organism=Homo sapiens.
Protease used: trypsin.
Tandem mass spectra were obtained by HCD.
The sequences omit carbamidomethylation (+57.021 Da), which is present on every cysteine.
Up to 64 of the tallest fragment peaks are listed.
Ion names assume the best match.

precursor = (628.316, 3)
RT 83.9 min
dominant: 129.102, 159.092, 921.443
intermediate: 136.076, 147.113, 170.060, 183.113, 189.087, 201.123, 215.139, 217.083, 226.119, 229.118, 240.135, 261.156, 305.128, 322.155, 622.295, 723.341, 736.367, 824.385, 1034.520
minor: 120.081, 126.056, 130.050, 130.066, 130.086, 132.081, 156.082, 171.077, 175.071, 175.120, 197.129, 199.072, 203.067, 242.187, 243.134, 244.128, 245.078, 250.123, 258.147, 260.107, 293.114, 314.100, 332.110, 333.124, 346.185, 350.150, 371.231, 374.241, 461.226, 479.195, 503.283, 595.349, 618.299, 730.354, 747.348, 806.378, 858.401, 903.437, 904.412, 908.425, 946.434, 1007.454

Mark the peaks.
Imm-F	120.081
Imm-Y	136.076
Imm-W	159.092
y1	175.120
a2	322.155
y3	346.185
b2	350.150
internal-IEK	371.231
y8++	461.226
b3	479.195
y5	622.295
y6	723.341
y7-H2O	806.378
y7	824.385
y8-H2O	903.437
y8-NH3	904.412
y8	921.443
y9	1034.520

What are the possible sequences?
1. WYEIEKIPTTFENGR, probability 0.99

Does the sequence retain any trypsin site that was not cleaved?
1; cleavage was missed after K6.